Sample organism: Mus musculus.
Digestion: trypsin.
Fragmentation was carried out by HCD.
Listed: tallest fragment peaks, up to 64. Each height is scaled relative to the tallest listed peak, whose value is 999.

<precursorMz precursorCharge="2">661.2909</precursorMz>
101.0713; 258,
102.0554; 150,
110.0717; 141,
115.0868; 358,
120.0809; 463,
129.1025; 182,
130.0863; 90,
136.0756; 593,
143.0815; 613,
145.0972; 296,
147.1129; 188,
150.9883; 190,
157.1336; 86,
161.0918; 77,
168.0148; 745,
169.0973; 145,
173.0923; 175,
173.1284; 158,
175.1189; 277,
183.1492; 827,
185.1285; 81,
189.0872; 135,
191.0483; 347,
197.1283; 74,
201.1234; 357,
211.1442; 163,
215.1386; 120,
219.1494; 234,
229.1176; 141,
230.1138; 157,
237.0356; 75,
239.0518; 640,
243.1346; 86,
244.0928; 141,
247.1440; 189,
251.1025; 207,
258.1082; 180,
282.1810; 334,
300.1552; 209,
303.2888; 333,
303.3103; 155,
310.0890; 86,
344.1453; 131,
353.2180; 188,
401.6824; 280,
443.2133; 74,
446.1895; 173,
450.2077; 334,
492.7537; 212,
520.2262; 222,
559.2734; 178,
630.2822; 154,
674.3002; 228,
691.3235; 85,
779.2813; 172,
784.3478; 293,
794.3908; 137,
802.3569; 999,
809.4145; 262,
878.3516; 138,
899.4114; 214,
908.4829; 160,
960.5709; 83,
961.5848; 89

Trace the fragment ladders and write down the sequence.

Charge 2+ and m/z 661.2909 put the neutral mass of the precursor at 1320.567 Da.

y ladder, read from the C-terminal end, beginning with water plus a proton (19.018):
y1 168.0148: +148.9970 = C(+45.99)
y2 239.0518: +71.0370 = A
y3 310.0890: +71.0372 = A
y5 520.2262: +210.1372 = a gap that could be L/I + P
Difference between MH+ and the last y ion: 801.35 = an unread stretch

Starting from a proton (1.007), the b series reads from the N-terminus:
b2 189.0872: +188.0799 = a gap that could be G + M, or S + T
b4 446.1895: +257.1023 = a gap that could be A + W, or E + Q
b5 559.2734: +113.0839 = L/I
b6 674.3002: +115.0268 = D
b7 802.3569: +128.0567 = Q
b8 899.4114: +97.0545 = P

Given the precursor mass, the b ion at 899.4114 and the y ion at 310.0890 break bonds that are 113.08 apart: L/I

Partial sequence: <188.0799><257.1023>LDQPLAAC(mmts). L stands for leucine or isoleucine, which have the same mass.

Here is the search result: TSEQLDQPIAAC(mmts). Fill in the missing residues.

Gap 188.0799 -> TS (188.080)
Gap 257.1023 -> EQ (257.101)
Whole peptide: calculated 1320.569 Da, measured 1320.567.

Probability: 99%
Annotated peaks:
- 101.0713: imm. Q
- 102.0554: imm. E
- 161.0918: a2+
- 168.0148: y1+
- 189.0872: b2+
- 239.0518: y2+
- 282.1810: internal-PIA
- 310.0890: y3+
- 353.2180: internal-PIAA
- 446.1895: b4+
- 520.2262: y5+
- 559.2734: b5+
- 674.3002: b6+
- 784.3478: b7-H2O+
- 802.3569: b7+
- 899.4114: b8+